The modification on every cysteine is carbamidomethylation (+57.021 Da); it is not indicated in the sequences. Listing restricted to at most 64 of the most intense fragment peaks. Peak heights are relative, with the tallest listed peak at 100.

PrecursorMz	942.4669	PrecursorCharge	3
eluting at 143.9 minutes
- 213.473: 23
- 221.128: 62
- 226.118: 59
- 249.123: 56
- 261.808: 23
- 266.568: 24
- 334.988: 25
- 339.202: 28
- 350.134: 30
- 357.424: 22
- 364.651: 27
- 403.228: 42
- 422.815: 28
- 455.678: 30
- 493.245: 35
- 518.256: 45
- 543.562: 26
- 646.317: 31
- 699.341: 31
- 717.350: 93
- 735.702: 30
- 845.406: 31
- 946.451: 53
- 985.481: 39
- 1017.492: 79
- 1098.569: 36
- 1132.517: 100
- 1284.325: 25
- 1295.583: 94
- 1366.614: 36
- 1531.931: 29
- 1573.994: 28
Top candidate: TFLPQISETTEVLAYDATQAQDVER
Reliability: 90%
Runners-up: -
Modifications: none | Formula: C123H193N31O45 | Error: +0.8 ppm | Explained intensity: 66% | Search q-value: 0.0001 | From protein: NADH dehydrogenase [ubiquinone] 1 alpha subcomplex subunit 10, mitochondrial (NDUFA10, A0A671Z2U1) | Species: Sparus aurata | Observed mass: 2824.379 Da
Peak labels:
mz,ion
1132.52,y10+
1295.58,y11+
717.35,y6+
1017.49,y9+
221.13,a2+
226.12,internal PQ
249.12,b2+
946.45,y8+
518.26,y4+
403.23,y3+
1366.61,y12+
699.34,y6-H2O+
646.32,y5+
845.41,y7+
350.13,internal AYD
339.20,internal LPQ

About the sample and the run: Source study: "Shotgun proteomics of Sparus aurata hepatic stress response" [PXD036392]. organism=Sparus aurata. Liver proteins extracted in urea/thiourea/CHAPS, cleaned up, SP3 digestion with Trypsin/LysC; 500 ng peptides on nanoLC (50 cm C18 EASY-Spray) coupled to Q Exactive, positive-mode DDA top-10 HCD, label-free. Sample details: material: liver; trial: overcrowding; time: 54 days. Proteolysis: trypsin. Tandem mass spectra were obtained on Q Exactive.